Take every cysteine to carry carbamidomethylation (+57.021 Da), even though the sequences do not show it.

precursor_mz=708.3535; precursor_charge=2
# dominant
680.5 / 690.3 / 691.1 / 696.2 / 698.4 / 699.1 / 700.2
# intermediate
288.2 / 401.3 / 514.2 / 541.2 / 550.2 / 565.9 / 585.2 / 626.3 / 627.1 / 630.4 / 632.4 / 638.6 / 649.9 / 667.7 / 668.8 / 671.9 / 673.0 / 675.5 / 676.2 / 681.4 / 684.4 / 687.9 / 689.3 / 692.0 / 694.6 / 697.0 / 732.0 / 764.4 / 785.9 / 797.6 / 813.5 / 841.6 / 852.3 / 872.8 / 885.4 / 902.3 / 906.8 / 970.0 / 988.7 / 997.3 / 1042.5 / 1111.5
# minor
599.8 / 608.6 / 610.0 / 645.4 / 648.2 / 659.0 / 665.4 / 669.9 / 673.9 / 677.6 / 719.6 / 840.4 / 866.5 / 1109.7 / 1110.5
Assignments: 288.2 is y2, 401.3 is y3, 514.2 is y4, 585.2 is y5, 699.1 is prec-H2O++, 700.2 is y6, 813.5 is y7, 902.3 is b8, 997.3 is b9-H2O, 1042.5 is y9, 1110.5 is b10-H2O, 1111.5 is b10-NH3
Putative peptide: EDEDNLDALLLR (near certain, 99%)
PTMs: none | Chemical formula: C59H98N16O24 | Theoretical neutral mass: 1414.6940 Da | Error: -1.1 ppm | Cleavages seen: 7 of 11 | Order taken from the database: E1-E3, D4-N5, L11-R12

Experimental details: Only two runs are present: one labelled as a control and one labelled 'PDSSalt', probably a salt treatment or a different sample type. enzyme=trypsin. The spectra were recorded with CID fragmentation. Fragment tolerance: 0.5 m/z.